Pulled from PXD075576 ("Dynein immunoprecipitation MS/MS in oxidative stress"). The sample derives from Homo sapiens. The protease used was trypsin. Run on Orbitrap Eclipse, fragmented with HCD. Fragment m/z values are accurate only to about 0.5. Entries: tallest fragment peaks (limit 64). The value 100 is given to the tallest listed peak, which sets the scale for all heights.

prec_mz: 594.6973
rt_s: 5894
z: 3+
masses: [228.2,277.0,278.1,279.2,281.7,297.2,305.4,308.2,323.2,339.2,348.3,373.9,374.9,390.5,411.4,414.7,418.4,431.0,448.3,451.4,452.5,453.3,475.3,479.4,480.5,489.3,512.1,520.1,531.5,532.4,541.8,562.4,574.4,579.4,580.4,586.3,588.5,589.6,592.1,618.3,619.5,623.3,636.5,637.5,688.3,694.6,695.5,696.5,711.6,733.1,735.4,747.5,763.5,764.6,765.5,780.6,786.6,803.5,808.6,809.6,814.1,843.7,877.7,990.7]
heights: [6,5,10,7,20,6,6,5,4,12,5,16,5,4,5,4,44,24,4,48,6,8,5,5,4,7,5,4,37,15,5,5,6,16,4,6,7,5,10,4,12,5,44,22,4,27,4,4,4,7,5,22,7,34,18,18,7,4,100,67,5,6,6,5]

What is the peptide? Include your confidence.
{"[TMTpro]-ILYNPLQGQK[TMTpro]": 0.99}

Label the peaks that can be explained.
808.6 = b4 | 809.6 = b4 isotope | 451.4 = y1 | 636.5 = y3 | 418.4 = b1 | 531.5 = b2 | 764.6 = y4 | 694.6 = b3 | 637.5 = y3 isotope | 747.5 = y4-NH3 | 765.5 = y4 isotope | 780.6 = a4 | 579.4 = y2 | 532.4 = b2 isotope | 619.5 = y3-NH3 | 453.3 = b5 2+ | 452.5 = y1 isotope | 877.7 = y5 | 562.4 = y2-NH3 | 695.5 = b3 isotope | 580.4 = y2 isotope | 390.5 = a1

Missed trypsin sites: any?
It has none.

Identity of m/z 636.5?
At m/z 636.5: y3, corresponding to the last 3 residues (GQK), charge 1+.

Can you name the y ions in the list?
y1, y2, y3, y4 and y5.